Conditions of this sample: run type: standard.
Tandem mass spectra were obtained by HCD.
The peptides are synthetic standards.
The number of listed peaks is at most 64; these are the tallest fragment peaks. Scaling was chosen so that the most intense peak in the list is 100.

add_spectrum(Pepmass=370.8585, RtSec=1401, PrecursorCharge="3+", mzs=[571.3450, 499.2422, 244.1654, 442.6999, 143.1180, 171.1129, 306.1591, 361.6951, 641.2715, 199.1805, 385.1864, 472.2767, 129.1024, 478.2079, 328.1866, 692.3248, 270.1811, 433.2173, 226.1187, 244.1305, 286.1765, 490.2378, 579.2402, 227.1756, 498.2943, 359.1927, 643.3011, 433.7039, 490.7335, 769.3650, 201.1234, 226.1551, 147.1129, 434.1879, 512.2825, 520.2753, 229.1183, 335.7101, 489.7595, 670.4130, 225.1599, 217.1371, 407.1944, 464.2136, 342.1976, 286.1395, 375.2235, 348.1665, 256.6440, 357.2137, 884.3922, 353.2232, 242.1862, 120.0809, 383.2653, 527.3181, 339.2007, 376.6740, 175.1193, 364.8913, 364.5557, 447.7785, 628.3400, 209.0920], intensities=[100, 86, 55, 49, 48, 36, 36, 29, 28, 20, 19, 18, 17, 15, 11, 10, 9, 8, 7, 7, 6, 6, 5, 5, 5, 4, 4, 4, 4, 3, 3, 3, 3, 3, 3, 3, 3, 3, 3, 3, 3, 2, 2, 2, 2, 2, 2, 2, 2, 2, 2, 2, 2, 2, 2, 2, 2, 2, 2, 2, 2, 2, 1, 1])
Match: ILDKYGDMR, almost certain
Calculated monoisotopic mass: 1109.5539 Da
Precursor mass error: -0.2 ppm
Share of listed intensity explained: 40%
Measured neutral mass: 1109.554 Da
Order not shown by the fragments: G6-D7
Peak assignments: 175.1193 -> y1, 306.1591 -> y2, 478.2079 -> y4, 641.2715 -> y5, 769.3650 -> y6, 385.1864 -> y6^2+, 884.3922 -> y7, 442.6999 -> y7^2+, 499.2422 -> y8^2+, 227.1756 -> b2, 376.6740 -> y6-NH3^2+, 434.1879 -> y7-NH3^2+, 490.2378 -> y8-H2O^2+, 490.7335 -> y8-NH3^2+, 199.1805 -> a2, 357.2137 -> LDK internal, 407.1944 -> DKY internal, 464.2136 -> DKYG internal, 520.2753 -> LDKY internal